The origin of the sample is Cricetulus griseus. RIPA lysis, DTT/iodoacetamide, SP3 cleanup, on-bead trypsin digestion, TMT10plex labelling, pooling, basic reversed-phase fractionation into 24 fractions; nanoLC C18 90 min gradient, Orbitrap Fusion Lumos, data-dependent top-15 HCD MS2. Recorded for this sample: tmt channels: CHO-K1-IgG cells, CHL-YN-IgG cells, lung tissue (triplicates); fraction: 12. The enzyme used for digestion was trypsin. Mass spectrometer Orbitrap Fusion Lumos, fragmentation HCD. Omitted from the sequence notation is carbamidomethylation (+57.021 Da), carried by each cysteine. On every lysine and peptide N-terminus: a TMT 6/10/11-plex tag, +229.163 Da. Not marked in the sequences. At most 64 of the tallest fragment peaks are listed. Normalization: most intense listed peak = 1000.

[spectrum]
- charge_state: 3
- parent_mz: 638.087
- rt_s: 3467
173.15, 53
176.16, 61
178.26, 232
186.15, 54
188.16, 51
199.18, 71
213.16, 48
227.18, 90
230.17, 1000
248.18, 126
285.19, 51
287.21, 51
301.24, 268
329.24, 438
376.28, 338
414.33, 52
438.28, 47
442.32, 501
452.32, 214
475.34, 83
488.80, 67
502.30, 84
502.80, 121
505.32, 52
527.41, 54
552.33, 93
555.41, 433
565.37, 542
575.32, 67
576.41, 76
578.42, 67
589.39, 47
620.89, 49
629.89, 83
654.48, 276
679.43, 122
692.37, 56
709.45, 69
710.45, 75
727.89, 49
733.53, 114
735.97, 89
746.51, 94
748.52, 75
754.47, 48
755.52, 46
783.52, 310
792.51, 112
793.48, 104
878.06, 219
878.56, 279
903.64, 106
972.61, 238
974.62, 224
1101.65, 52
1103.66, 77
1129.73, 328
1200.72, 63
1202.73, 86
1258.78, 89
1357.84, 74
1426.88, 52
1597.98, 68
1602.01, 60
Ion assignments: 199.18 is internal-LI-CO, 213.16 is internal-IV, 227.18 is internal-LI, 230.17 is tag ion, 301.24 is a1, 329.24 is b1, 376.28 is y1, 414.33 is a2, 442.32 is b2, 452.32 is y4++, 527.41 is a3, 555.41 is b3, 565.37 is y6++, 620.89 is y7-H2O++, 629.89 is y7++, 654.48 is b4, 679.43 is y8++, 733.53 is y2, 735.97 is y9++, 754.47 is internal-PEGIK, 755.52 is a5, 783.52 is b5, 792.51 is y10++, 903.64 is y4, 1129.73 is y6, 1258.78 is y7, 1357.84 is y8
ID: VLIVEPEGIKK [very strong]
PTMs: only the fixed ones
Formula: C81[13C]12H161N16[15N]3O22
Theoretical neutral mass: 1911.2377 Da
Cleavages seen: 8 of 10
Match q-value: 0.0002
Stretches of unproven order: P6-E7, G8-I9